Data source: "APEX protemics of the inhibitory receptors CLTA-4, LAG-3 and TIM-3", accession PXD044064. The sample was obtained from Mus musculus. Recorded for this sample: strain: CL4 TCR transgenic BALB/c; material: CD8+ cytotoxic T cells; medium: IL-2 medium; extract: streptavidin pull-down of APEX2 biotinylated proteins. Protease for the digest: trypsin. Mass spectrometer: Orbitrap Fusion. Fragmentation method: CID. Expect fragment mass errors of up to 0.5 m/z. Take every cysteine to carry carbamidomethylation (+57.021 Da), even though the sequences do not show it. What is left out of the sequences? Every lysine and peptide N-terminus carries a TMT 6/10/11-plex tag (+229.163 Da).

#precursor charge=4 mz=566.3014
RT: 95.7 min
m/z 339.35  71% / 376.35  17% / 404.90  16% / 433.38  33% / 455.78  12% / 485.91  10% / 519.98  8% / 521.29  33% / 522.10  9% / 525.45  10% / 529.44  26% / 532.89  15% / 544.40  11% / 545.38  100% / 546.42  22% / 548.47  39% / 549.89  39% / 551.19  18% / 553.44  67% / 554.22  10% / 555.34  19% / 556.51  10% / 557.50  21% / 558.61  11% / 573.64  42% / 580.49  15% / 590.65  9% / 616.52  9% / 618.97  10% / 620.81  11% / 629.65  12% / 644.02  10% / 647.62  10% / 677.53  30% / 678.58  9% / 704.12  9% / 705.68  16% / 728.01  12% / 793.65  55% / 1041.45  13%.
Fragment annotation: 339.35 -> y4^2; 376.35 -> y1; 404.90 -> y5^2; 433.38 -> y2; 485.91 -> b10^3; 545.38 -> b3; 546.42 -> b3 M+1; 573.64 -> y12^3; 580.49 -> y3; 677.53 -> y4; 678.58 -> y4 M+1; 728.01 -> b10^2; 793.65 -> b11^2
First choice: ISDPHVEHYFMPFGK
ID confidence: 90%
Other contenders: -
Molecular formula: C101[13C]8H158N22[15N]2O26S
Calculated mass: 2261.1709 Da
Bond coverage: 6 of 14
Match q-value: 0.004